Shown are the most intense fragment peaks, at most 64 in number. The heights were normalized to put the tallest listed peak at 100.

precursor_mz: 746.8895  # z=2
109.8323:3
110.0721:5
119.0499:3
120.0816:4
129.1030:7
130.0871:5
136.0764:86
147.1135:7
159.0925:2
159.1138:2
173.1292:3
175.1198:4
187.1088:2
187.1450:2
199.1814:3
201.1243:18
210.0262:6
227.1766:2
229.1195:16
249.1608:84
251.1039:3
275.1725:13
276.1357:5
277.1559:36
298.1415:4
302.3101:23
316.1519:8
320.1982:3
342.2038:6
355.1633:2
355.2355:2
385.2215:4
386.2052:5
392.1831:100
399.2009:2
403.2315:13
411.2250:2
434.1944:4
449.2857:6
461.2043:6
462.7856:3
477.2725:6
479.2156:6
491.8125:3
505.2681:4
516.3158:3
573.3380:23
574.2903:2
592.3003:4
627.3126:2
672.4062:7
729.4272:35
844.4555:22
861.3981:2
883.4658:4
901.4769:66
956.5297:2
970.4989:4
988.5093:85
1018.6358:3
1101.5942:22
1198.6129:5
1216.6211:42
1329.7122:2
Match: YLDLSGN[+0.9840]GVGLQGAK, 0.99
Modifications: deamidation on N7 | Molecular formula: C65H105N17O23 | Calculated monoisotopic mass: 1491.7569 Da | Error: +5.0 ppm | Explained intensity: 86% | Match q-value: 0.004 | Protein match: NLR family pyrin domain containing 8 (NLRP8, E1BL33) | Protein's organism: Bos taurus | Neutral mass: 1491.764 Da
Marked peaks: 129.1030 y1-H2O, 130.0871 y1-NH3, 136.0764 immonium Y, 147.1135 y1, 201.1243 y2-NH3, 229.1195 LD internal, 249.1608 a2, 275.1725 y3, 277.1559 b2, 298.1415 DLS-H2O internal, 316.1519 DLS internal, 342.2038 LDL internal, 385.2215 y4-H2O, 386.2052 y4-NH3, 392.1831 b3, 403.2315 y4, 477.2725 a4, 505.2681 b4, 516.3158 y5, 573.3380 y6, 574.2903 b5-H2O, 592.3003 b5, 672.4062 y7, 729.4272 y8, 844.4555 y9, 901.4769 y10, 970.4989 y11-H2O, 988.5093 y11, 1101.5942 y12, 1198.6129 y13-H2O, 1216.6211 y13, 1329.7122 y14

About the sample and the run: The analysed material came from Bos taurus. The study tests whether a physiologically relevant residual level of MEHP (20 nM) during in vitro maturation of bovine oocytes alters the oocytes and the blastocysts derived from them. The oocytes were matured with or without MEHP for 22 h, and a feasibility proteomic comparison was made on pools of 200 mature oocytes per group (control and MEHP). Experimental condition: material: in vitro matured oocytes (pool of 200). Digestion: trypsin. Instrument | Q Exactive.